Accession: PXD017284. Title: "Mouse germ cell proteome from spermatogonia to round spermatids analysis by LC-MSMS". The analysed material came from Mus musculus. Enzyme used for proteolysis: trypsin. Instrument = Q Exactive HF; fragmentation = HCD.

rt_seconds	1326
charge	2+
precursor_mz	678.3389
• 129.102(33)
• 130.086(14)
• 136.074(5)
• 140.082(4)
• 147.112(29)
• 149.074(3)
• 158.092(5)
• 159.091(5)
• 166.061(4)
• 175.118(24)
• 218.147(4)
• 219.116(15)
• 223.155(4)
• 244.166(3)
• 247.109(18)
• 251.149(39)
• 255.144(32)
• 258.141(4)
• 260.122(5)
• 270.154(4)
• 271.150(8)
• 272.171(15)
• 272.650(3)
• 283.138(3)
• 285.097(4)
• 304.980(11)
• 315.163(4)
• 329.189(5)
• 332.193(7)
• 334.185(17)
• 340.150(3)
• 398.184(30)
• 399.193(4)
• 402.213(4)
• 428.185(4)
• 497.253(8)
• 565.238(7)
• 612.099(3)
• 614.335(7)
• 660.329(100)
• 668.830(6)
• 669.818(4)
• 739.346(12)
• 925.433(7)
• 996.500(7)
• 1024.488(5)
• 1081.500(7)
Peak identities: y1 at 147.112 | y3 at 332.193 | b3 at 271.150 | b7 at 739.346 | b8 at 925.433 | b9 at 1024.488 | b10 at 1081.500 | y1-H2O at 129.102 | y1-NH3 at 130.086 | y2-NH3 at 258.141 | y3-NH3 at 315.163 | a9 at 996.500 | parent-NH3^2+ at 669.818 | imm. W at 159.091
Proposed sequence: GGRPNQEWVGQK (0.99)
Cleavages seen: 6 of 11